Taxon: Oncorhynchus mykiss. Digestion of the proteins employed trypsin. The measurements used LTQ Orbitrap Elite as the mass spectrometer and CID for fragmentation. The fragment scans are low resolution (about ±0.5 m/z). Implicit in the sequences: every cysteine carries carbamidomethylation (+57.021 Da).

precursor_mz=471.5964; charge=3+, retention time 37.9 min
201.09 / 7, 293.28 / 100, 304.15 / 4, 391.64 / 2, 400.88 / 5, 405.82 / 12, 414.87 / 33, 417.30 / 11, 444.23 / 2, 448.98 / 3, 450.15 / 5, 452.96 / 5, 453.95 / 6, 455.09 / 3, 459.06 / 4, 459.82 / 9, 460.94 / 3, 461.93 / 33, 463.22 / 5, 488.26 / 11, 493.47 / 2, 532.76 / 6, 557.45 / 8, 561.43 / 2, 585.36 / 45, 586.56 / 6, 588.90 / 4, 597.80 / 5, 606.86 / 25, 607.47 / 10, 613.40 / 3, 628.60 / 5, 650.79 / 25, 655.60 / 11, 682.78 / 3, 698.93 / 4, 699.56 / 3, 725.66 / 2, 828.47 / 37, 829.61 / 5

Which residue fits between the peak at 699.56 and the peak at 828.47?
The gap comes to 128.91. The residue that fits is glutamate (E), residue mass 129.04.

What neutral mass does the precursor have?
That works out to 1411.767 Da: (m/z − 1.00728) × 3.

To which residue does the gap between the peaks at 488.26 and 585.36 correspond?
The step is 97.10; proline (P) has residue mass 97.05 and matches it.

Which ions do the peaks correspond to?
mz,ion
304.15,y2
417.30,y3
488.26,y4
585.36,y5
293.28,y5²⁺
493.47,y9²⁺
557.45,y10²⁺
606.86,y11²⁺
650.79,y12²⁺
201.09,b2
699.56,b7
828.47,b8
414.87,b8²⁺
463.22,b9²⁺
405.82,b8-H2O²⁺
829.61,b8 13C

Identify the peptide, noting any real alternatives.
1. ISVKPSSEPAIER (confident)

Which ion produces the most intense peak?
The peak at m/z 293.28 is assigned to y5²⁺, which represents the last 5 residues (PAIER), charge 2+.

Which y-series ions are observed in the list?
y2, y3, y4, y5, y9, y10, y11 and y12.

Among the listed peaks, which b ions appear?
b2, b7, b8 and b9.